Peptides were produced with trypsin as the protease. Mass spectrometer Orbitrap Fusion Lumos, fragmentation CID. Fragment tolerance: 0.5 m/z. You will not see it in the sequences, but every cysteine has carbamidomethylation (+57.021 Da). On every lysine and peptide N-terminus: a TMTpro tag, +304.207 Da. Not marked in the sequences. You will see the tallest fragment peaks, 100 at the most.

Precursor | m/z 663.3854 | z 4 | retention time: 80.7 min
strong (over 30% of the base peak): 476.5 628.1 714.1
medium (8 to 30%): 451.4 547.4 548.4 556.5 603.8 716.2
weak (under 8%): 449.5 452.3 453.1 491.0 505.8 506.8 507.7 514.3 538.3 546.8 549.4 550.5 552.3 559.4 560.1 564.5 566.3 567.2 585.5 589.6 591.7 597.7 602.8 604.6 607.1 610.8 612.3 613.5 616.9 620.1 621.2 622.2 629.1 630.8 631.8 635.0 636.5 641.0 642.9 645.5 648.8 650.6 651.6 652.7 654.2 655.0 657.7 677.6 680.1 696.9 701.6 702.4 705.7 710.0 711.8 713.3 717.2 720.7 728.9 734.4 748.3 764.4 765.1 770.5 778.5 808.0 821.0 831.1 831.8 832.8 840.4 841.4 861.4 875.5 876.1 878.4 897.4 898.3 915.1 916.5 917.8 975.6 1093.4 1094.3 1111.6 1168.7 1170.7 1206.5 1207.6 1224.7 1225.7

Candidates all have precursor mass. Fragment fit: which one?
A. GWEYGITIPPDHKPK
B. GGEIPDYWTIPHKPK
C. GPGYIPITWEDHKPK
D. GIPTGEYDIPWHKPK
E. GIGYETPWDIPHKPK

A fits best.

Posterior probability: 0.99
Peak identities: 451.4 (y1), 452.3 (y1 isotope), 476.5 (y7 3+), 547.4 (b7-H2O 2+), 548.4 (y2 or b2), 556.5 (b7 2+), 603.8 (b8-H2O 2+), 714.1 (y7 2+), 770.5 (y8 2+), 821.0 (y9 2+), 840.4 (b4), 897.4 (b5), 898.3 (b5 isotope), 1111.6 (b7), 1224.7 (b8), 1225.7 (b8 isotope)